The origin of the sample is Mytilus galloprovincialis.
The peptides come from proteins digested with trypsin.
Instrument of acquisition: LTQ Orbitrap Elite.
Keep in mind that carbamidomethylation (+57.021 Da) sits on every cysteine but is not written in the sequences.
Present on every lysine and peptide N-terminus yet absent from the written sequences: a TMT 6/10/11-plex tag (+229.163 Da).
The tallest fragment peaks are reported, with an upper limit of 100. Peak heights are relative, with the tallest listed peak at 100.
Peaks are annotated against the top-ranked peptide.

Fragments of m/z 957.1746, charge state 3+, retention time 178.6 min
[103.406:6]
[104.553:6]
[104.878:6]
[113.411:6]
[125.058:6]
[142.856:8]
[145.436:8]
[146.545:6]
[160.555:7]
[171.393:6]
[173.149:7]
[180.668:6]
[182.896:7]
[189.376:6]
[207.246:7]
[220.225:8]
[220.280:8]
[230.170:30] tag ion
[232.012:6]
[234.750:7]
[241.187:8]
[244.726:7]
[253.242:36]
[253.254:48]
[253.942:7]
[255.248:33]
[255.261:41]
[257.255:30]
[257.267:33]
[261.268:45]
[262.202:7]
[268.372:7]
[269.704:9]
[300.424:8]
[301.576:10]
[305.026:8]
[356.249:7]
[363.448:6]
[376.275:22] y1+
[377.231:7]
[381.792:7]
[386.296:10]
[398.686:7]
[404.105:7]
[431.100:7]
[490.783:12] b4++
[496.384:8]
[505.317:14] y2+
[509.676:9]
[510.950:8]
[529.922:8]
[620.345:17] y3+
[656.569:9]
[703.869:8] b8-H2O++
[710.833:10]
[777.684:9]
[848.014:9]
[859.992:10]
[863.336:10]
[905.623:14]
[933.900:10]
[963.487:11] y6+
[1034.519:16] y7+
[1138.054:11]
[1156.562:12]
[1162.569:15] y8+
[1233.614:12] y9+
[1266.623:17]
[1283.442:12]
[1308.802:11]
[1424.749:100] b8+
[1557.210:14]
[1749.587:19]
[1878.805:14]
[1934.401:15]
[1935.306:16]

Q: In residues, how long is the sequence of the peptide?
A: 19 amino acid residues.

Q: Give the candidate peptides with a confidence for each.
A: KMFDSIEDIVAQADEVDEK, 0.99